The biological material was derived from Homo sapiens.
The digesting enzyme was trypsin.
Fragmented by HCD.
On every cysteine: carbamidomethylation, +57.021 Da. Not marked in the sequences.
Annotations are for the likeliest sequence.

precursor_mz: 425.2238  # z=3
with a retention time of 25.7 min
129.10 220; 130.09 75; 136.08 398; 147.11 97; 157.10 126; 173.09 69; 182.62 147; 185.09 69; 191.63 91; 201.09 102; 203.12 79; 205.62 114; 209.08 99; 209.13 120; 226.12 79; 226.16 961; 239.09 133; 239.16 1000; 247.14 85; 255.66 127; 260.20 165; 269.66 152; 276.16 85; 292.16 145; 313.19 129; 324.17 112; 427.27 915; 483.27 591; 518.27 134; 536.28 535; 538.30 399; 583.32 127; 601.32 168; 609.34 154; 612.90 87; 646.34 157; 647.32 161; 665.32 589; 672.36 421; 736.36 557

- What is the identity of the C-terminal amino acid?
  K = lysine.

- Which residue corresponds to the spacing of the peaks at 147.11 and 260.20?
  Observed difference: 113.09. Matching residue: leucine or isoleucine (L/I). Residue mass: 113.08.

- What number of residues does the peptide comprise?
  A total of 11 residues.

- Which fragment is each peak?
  {"y1": 147.11, "y2": 260.20, "y4": 536.28, "y5": 665.32, "y6": 736.36, "b2": 226.16, "b3": 313.19, "b3²⁺": 157.10, "b4²⁺": 205.62, "b5": 538.30, "b5²⁺": 269.66, "b6": 609.34, "y1-H2O": 129.10, "y1-NH3": 130.09, "y4-H2O": 518.27, "y5-CH4SO": 601.32, "y5-H2O": 647.32, "y6-CH4SO": 672.36, "b2-NH3": 209.13, "AE-CO internal": 173.09, "PS internal": 185.09, "AE internal": 201.09, "PQ internal": 226.12}

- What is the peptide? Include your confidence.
  KPSPQAEEM[Oxidation]LK
Probability correct: 0.99
Lower-ranked matches: nothing close

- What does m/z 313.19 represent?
  The annotation at m/z 313.19 is b3, which stands for the first 3 residues (KPS), charge 1+.

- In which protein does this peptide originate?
  MAD2L1-binding protein (MAD2L1BP, Q15013), residues 100 to 110.

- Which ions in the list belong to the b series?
  b2, b3, b4, b5 and b6.

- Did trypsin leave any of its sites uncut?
  None were missed.